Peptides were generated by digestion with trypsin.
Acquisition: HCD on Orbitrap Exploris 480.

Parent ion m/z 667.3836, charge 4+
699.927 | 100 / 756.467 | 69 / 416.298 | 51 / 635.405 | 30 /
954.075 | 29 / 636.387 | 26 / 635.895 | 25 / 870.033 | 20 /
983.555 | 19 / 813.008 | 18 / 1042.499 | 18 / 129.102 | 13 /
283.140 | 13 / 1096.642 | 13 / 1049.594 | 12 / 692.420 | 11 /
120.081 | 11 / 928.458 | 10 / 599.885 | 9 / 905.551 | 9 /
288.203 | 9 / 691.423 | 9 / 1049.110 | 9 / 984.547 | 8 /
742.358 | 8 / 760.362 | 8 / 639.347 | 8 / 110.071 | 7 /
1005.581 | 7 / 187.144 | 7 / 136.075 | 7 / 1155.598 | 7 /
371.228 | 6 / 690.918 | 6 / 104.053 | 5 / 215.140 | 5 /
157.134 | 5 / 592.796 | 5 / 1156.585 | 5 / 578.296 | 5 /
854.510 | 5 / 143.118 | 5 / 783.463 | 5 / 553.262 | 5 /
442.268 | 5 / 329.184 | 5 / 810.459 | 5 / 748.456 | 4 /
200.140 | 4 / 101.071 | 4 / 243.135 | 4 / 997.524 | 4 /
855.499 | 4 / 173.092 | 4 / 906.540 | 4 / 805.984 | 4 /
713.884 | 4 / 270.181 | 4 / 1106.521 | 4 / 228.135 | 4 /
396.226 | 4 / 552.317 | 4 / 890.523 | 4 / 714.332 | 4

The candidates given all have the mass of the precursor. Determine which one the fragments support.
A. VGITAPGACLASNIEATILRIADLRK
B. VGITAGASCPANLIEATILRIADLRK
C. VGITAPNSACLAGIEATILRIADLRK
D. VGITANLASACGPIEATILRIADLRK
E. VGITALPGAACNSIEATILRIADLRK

B, i.e. VGITAGASCPANLIEATILRIADLRK.

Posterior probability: 0.99
Peaks accounted for:
m/z 129.10: a2
m/z 173.09: int(TA)
m/z 187.14: int(IT-CO)
m/z 200.14: y3-NH3++
m/z 215.14: int(IT)
m/z 228.14: int(NL)
m/z 243.14: int(IE)
m/z 270.18: b3
m/z 283.14: int(PAN)
m/z 371.23: b4
m/z 396.23: int(PANL)
m/z 416.30: y3
m/z 442.27: b5
m/z 552.32: b7-H2O
m/z 599.89: y10++
m/z 635.41: y11++
m/z 636.39: y17+++
m/z 639.35: b8-H2O
m/z 690.92: y12-H2O++
m/z 691.42: y12-H2O++ isotope
m/z 699.93: y12++
m/z 742.36: b9-H2O
m/z 756.47: y13++
m/z 760.36: b9
m/z 813.01: y14++
m/z 870.03: y15++
m/z 905.55: y16++
m/z 928.46: b11
m/z 954.08: y17++
m/z 1005.58: y18++
m/z 1042.50: b12